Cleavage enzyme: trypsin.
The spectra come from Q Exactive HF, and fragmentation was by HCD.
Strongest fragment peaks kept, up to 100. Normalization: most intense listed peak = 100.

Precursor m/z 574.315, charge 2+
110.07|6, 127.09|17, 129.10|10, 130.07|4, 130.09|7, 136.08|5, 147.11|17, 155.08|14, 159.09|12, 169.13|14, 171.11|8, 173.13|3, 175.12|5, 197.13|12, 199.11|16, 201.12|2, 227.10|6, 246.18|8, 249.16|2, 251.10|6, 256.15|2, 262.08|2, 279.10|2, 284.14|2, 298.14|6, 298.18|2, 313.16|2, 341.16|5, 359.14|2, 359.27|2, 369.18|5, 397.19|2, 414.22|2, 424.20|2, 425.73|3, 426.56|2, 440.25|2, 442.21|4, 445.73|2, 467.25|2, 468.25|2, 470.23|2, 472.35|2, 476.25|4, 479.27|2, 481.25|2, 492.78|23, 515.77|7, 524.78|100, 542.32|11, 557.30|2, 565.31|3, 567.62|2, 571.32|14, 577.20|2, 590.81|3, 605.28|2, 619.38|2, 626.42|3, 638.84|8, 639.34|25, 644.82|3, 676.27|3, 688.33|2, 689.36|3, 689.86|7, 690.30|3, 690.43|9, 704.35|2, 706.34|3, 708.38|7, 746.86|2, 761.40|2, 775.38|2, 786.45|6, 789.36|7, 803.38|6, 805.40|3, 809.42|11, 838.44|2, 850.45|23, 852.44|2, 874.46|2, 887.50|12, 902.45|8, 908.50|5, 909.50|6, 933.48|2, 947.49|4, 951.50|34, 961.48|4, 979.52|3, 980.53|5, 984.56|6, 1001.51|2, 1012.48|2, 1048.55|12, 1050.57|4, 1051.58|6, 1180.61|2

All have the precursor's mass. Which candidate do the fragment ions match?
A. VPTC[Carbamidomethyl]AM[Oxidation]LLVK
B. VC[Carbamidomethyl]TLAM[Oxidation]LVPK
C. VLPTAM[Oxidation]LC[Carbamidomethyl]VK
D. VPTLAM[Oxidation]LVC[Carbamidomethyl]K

A, namely VPTC[Carbamidomethyl]AM[Oxidation]LLVK. The counts of b and y ions that match are 16 for A, 5 for B, 7 for C and 10 for D.

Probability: 99%
Peak assignments: 129.10 -> y1-H2O; 130.09 -> y1-NH3; 147.11 -> y1; 169.13 -> a2; 171.11 -> internal PT-CO; 197.13 -> b2; 199.11 -> internal PT; 246.18 -> y2; 262.08 -> internal TC[Carbamidomethyl]; 298.18 -> b3; 359.14 -> internal PTC[Carbamidomethyl]; 359.27 -> y3; 425.73 -> y7++; 467.25 -> y8-H2O++; 472.35 -> y4; 476.25 -> y8++; 492.78 -> y9-CH4SO++; 515.77 -> y9-H2O++; 524.78 -> y9++; 542.32 -> precursor-CH4SO++; 565.31 -> precursor-H2O++; 619.38 -> y5; 626.42 -> y6-CH4SO; 690.30 -> internal PTC[Carbamidomethyl]AM[Oxidation]L; 786.45 -> y7-CH4SO; 789.36 -> b7; 850.45 -> y7; 874.46 -> a8; 887.50 -> y8-CH4SO; 902.45 -> b8; 951.50 -> y8; 984.56 -> y9-CH4SO; 1001.51 -> b9; 1048.55 -> y9